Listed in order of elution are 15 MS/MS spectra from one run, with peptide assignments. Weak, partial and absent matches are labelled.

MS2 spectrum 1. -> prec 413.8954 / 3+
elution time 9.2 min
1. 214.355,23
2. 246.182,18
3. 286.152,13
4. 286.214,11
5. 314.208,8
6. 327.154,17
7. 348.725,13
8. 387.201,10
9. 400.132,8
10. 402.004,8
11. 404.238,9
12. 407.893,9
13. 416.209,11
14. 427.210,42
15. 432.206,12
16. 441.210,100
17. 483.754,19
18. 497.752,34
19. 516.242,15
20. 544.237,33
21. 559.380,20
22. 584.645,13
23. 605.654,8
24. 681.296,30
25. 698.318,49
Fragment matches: 246.182 = y2, 286.152 = b2, 286.214 = internal K[Lactyl]L-CO, 314.208 = internal K[Lactyl]L, 348.725 = y5(2+), 387.201 = a3, 404.238 = y6-H2O(2+), 407.893 = precursor-H2O(3+), 432.206 = b6-H2O(2+), 441.210 = b6(2+), 497.752 = b7(2+), 516.242 = a4, 544.237 = b4, 559.380 = y4, 681.296 = b5
Ranked matches:
- REEEHK[Lactyl]LVK [90%]
Modifications: lactylation on K6
Matched intensity: 63%
Cleavages seen: 5 of 8
Taxon: Homo sapiens

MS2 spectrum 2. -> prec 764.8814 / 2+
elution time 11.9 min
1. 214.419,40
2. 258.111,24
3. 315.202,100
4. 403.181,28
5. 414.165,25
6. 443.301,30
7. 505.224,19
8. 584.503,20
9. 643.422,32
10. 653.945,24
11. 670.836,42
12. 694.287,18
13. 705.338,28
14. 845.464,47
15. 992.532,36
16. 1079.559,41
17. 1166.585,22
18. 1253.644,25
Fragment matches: 258.111 = b3-H2O, 315.202 = y3, 403.181 = internal SDK[Lactyl], 443.301 = y4, 643.422 = y5, 670.836 = y12(2+), 705.338 = y13-H2O(2+), 845.464 = y7, 992.532 = y8, 1079.559 = y9, 1166.585 = y10, 1253.644 = y11
Ranked matches:
- TSSSSSFSDK[Lactyl]KPAK [70%]
- TSSSSSFSDKK[Lactyl]PAK [20%]
Positional isomers that this scan does not fully resolve.
Taxon: Homo sapiens

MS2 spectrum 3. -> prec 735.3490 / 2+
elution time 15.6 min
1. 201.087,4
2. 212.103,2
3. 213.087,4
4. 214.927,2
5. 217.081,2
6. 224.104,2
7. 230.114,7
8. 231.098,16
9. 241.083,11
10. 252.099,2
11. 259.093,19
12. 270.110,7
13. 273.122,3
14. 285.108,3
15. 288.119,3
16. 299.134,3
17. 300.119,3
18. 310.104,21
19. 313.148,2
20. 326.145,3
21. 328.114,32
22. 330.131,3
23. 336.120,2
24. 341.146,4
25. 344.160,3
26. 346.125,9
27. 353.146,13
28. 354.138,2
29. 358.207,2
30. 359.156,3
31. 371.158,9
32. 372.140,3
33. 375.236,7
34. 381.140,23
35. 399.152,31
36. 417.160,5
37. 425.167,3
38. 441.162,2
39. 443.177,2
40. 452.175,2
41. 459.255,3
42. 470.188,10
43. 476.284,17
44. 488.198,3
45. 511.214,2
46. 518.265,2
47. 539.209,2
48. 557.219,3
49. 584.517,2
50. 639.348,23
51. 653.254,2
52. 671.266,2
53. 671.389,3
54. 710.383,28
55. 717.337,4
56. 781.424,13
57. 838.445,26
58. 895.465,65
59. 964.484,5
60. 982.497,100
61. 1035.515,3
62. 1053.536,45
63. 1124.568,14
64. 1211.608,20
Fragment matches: 212.103 = internal SAA-H2O, 217.081 = internal ES, 230.114 = internal SAA, 231.098 = a2, 241.083 = b2-H2O, 259.093 = b2, 270.110 = internal ESA-H2O, 273.122 = internal ASGG, 288.119 = internal ESA, 328.114 = b3-H2O, 346.125 = b3, 358.207 = y2-NH3, 359.156 = internal ESAA, 375.236 = y2, 399.152 = b4-H2O, 417.160 = b4, 459.255 = y3-NH3, 470.188 = b5-H2O, 476.284 = y3, 488.198 = b5, 518.265 = y10-H2O(2+), 557.219 = b6-H2O, 639.348 = y4, 671.266 = b8-H2O, 710.383 = y5, 781.424 = y6, 838.445 = y7, 895.465 = y8, 964.484 = y9-H2O, 982.497 = y9, 1035.515 = y10-H2O, 1053.536 = y10, 1124.568 = y11, 1211.608 = y12
Ranked matches:
- EESAASGGAAYTK[Lactyl]R [90%]
Modifications: lactylation on K13
Matched intensity: 80%
Cleavages seen: 11 of 13
Taxon: Homo sapiens

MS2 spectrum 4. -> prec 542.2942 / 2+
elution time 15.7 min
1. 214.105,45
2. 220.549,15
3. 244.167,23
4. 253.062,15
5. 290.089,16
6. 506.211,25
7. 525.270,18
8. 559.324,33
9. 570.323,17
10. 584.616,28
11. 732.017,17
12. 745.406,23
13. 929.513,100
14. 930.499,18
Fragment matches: none made
Ranked matches: unknown

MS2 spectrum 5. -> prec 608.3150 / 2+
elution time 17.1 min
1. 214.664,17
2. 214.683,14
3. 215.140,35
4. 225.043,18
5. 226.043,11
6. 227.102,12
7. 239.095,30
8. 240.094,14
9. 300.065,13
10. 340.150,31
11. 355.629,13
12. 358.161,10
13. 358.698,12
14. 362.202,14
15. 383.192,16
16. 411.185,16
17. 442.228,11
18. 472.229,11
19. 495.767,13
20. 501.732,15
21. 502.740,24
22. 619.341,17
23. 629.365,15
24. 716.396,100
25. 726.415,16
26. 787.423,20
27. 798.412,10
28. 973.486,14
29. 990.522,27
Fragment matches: 215.140 = a2, 340.150 = b3-H2O, 358.161 = b3, 358.698 = y6(2+), 362.202 = y3, 411.185 = b4-H2O, 442.228 = internal PGK[Lactyl]S, 619.341 = y5, 716.396 = y6, 787.423 = y7, 973.486 = y9
Ranked matches:
- ELDAAPGK[Lactyl]SQK [90%]
Modifications: lactylation on K8
Matched intensity: 49%
Cleavages seen: 6 of 10
Taxon: Homo sapiens

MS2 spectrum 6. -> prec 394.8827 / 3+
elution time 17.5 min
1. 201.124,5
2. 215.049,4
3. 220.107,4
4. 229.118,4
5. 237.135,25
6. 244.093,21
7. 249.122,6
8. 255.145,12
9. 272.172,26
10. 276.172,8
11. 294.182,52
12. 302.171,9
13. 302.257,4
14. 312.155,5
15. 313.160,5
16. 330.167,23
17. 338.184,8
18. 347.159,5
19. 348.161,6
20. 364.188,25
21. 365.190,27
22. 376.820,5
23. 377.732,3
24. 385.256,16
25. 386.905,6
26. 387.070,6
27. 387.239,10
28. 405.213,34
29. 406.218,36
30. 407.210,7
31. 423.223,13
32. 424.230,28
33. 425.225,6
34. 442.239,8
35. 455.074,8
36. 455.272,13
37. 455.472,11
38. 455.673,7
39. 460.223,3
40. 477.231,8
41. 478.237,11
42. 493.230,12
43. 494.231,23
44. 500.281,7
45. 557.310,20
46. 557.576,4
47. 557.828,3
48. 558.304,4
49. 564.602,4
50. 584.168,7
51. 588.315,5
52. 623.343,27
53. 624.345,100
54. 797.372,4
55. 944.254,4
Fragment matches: 237.135 = b2, 255.145 = y2-NH3, 272.172 = y2, 338.184 = b3, 385.256 = y3, 407.210 = b4-H2O, 500.281 = y4, 557.310 = y5, 797.372 = b7
Ranked matches:
- VHTSK[Lactyl]GDLPR selected as M+1 [90%]
Modifications: lactylation on K5
Matched intensity: 17%
Cleavages seen: 6 of 9
Taxon: Homo sapiens

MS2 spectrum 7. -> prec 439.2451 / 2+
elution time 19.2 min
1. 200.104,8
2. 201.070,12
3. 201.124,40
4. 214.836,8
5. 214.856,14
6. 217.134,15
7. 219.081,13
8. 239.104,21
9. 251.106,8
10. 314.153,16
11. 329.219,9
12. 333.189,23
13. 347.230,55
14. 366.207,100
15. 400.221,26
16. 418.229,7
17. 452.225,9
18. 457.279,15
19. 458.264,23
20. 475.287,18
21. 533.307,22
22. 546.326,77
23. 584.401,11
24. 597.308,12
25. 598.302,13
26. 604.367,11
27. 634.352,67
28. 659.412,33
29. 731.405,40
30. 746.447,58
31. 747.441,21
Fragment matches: 201.070 = b2-H2O, 219.081 = b2, 314.153 = b3-H2O, 329.219 = y2-H2O, 347.230 = y2, 400.221 = internal AQK[Lactyl], 457.279 = y3-H2O, 458.264 = y3-NH3, 475.287 = y3, 546.326 = y4, 659.412 = y5, 746.447 = y6
Ranked matches:
- MSLAQK[Lactyl]K [80%]
- MSLAQKK[Lactyl] [10%]
Positional isomers that this scan does not fully resolve.
Taxon: Homo sapiens

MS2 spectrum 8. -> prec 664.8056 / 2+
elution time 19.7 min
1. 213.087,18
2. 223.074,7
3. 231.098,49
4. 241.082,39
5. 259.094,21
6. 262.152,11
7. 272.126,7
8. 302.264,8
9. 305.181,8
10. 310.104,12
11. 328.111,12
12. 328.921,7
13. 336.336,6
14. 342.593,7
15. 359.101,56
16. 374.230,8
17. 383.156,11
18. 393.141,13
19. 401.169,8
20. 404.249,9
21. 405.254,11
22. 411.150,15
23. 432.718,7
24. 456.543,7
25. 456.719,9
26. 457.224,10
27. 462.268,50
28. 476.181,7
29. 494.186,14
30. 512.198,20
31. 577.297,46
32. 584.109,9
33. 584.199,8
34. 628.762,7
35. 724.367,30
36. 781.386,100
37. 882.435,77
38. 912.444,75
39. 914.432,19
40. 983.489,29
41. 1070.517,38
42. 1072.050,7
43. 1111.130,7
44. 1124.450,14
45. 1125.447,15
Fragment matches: 231.098 = a2, 241.082 = b2-H2O, 259.094 = b2, 262.152 = y2, 328.111 = b3-H2O, 432.718 = y7-H2O(2+), 462.268 = y3, 577.297 = y4, 724.367 = y5, 781.386 = y6, 882.435 = y7, 983.489 = y8, 1070.517 = y9
Ranked matches:
- EESTTGFDK[Lactyl]SR [90%]
Modifications: lactylation on K9
Matched intensity: 54%
Cleavages seen: 8 of 10
Taxon: Homo sapiens

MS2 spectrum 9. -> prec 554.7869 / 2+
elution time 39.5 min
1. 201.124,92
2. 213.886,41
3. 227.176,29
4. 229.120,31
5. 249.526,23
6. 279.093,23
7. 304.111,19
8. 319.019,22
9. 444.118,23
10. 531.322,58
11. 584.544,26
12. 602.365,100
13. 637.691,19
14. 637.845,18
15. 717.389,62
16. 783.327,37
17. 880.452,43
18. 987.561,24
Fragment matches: 201.124 = a2, 229.120 = b2, 531.322 = y4, 602.365 = y5, 717.389 = y6, 880.452 = y7
Ranked matches:
- DLYDAGVK[Lactyl]R [75%]

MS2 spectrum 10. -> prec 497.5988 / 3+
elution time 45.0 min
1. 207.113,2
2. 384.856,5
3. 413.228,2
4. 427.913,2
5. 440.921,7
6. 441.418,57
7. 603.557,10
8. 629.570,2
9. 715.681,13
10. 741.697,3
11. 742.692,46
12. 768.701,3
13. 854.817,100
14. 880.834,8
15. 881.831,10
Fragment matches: none made
Ranked matches: none found

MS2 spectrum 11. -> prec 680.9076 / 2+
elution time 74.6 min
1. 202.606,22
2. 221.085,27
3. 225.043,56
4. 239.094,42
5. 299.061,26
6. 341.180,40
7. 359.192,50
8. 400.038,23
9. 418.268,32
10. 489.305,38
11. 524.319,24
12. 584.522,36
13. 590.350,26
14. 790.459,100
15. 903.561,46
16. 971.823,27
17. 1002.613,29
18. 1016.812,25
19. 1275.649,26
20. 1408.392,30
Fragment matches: 341.180 = b4-H2O, 359.192 = b4, 418.268 = y3, 489.305 = y4, 590.350 = y5, 790.459 = y7, 903.561 = y8, 1002.613 = y9
Ranked matches:
- VSTAVLSITAK[Lactyl]AK [90%]
Modifications: lactylation on K11
Matched intensity: 50%
Cleavages seen: 6 of 12
Taxon: Homo sapiens

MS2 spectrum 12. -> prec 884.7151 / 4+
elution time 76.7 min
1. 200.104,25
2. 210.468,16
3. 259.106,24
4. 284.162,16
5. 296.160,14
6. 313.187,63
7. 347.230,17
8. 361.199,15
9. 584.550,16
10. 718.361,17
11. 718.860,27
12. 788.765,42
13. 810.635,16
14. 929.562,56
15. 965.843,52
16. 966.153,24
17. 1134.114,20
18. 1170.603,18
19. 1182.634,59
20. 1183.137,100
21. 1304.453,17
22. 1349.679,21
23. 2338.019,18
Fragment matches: 200.104 = b2, 284.162 = internal SPV, 296.160 = b3-NH3, 313.187 = b3, 347.230 = y2, 788.765 = y21(3+), 929.562 = y8, 1134.114 = y20(2+), 1182.634 = y21(2+), 1183.137 = y21(2+) iso1, 1349.679 = y24(2+)
Ranked matches:
- QAILESPVSSC[Carbamidomethyl]PPELANHPDAQHKPGTILTK[Lactyl]K [35%]

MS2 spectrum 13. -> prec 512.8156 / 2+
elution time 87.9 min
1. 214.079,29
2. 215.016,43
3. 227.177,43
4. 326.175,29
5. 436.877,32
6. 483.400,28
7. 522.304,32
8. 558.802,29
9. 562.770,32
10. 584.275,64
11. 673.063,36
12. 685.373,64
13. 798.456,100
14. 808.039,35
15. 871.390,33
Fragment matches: 227.177 = b2, 522.304 = y3, 685.373 = y4, 798.456 = y5
Ranked matches:
- LILYFK[Lactyl]R [90%]
Modifications: lactylation on K6
Matched intensity: 38%
Cleavages seen: 3 of 6
Taxon: Homo sapiens

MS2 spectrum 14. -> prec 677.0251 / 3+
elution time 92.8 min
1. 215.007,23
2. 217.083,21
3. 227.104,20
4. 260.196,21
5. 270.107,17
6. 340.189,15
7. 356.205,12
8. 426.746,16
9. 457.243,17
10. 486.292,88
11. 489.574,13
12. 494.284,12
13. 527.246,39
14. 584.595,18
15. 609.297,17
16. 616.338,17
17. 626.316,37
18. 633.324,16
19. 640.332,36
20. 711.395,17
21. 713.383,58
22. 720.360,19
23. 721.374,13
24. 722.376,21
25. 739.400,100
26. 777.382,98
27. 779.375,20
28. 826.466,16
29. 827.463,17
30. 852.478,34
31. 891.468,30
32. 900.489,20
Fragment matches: 217.083 = internal SE, 227.104 = internal PE, 260.196 = y2, 340.189 = internal PEL, 426.746 = b7(2+), 486.292 = y4, 527.246 = internal PDNK[Lactyl], 626.316 = internal PDNK[Lactyl]V, 633.324 = y5, 640.332 = b5, 713.383 = y7-CH4SO, 720.360 = y6, 722.376 = b6-NH3, 739.400 = b6, 777.382 = y7, 826.466 = y8-CH4SO, 827.463 = y8-CH4SO iso1, 852.478 = b7
Ranked matches:
- LPDNK[Lactyl]VIASELGSM[Oxidation]PELK [40%]

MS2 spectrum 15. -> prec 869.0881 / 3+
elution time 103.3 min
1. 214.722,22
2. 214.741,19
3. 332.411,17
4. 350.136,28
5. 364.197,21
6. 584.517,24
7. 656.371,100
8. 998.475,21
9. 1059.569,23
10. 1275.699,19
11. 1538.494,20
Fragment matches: 350.136 = b3, 656.371 = y5, 998.475 = y17(2+), 1059.569 = y9
Ranked matches:
- FSDLFSLAEEYEDSSTKPPK[Lactyl]SR [35%]

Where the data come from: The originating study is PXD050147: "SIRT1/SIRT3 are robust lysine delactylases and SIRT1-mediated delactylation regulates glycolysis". Source species: Homo sapiens. Sample details: strain: HepG2; material: cells; health: hepatoblastoma; genotype: wild type; extract: lysine lactylation peptide enrichment (pan anti-Kla). Peptides were generated by digestion with trypsin. For these measurements the instrument was Q Exactive HF and fragmentation was done by HCD.